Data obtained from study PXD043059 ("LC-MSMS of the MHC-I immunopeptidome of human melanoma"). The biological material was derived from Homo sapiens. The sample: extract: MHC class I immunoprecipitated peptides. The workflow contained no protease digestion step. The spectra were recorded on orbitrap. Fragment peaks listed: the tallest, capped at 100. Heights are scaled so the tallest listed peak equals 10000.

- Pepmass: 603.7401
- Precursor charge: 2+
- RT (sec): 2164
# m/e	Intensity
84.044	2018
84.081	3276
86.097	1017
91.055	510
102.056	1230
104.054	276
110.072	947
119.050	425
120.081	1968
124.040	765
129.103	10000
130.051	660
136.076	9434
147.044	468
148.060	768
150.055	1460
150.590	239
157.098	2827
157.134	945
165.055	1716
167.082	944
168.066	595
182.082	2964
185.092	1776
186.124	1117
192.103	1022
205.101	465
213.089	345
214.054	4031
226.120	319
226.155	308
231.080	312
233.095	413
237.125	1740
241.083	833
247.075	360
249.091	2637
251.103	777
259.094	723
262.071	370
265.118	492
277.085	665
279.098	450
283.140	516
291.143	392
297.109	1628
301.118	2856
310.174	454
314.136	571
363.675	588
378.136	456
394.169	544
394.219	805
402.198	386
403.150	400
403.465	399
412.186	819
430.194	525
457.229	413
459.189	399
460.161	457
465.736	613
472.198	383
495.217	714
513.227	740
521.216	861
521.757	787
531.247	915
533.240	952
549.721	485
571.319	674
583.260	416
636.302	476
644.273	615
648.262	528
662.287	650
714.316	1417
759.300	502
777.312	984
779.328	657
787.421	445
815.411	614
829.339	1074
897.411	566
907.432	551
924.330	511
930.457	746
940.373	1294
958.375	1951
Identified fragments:
| m/z | ion |
|---|---|
| 182.082 | y1 |
| 297.109 | y2 |
| 714.316 | y6 |
| 829.339 | y7 |
| 249.091 | b2 |
| 378.136 | b3 |
| 779.328 | b7 |
| 279.098 | y2-18 |
| 940.373 | y8-18 |
| 185.092 | b2-64 |
| 231.080 | b2-18 |
| 314.136 | b3-64 |
| 402.198 | internal DGKT |
| 430.194 | internal EDGK |
| 84.044 | immonium E-18 |
| 84.081 | immonium K-17 |
| 102.056 | immonium E |
| 104.054 | immonium M |
| 136.076 | immonium Y |
Peptide matches:
- TM[Oxidation]EDGKTMDY [99%]
Modified residues: oxidation on M2
Elemental formula: C48H75N11O21S2
Precursor mass error: +6.3 ppm
Cleavages seen: 6 of 9
Measured neutral mass: 1205.466 Da